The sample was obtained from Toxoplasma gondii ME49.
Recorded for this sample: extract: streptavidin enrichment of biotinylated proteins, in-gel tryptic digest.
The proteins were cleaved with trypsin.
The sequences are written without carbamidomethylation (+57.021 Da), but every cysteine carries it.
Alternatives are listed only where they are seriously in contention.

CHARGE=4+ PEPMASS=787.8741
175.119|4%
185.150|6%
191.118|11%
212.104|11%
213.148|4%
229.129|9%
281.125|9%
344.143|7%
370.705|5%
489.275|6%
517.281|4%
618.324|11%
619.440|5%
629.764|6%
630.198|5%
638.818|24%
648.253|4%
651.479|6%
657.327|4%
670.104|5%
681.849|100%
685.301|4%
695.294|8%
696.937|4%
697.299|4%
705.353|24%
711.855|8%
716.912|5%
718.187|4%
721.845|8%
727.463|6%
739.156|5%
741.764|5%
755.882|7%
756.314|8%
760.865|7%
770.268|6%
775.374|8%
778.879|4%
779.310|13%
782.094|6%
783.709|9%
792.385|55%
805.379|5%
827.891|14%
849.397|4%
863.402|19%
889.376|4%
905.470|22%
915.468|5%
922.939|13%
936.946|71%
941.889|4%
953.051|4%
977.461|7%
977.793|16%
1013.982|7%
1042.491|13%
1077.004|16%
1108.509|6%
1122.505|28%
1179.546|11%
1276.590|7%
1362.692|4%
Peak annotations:
mz,ion
175.119,y1
489.275,y4
618.324,y5
705.353,y6
792.385,y7
905.470,y8
1179.546,y11
1276.590,y12
977.461,y27+++
827.891,b15++
863.402,b16++
936.946,b17++
1013.982,b19++
1042.491,b20++
191.118,a2
212.104,internal-PGG
977.793,y27+++ M+1
Proposed peptide: AFPDSRPQGVRPCADAFPGGCLSSENTVR
Probability correct: 99%
Modifications: only the fixed ones | Formula: C132H206N42O44S2 | Monoisotopic mass: 3147.4615 Da | Explained intensity: 42% | Backbone bonds with an ion: 13 of 28 | Protein match: GYF domain-containing protein (TGME49_315700, A0A125YLC1) | Location: 264-292 | Taxon: Toxoplasma gondii | Neutral mass: 3147.467 Da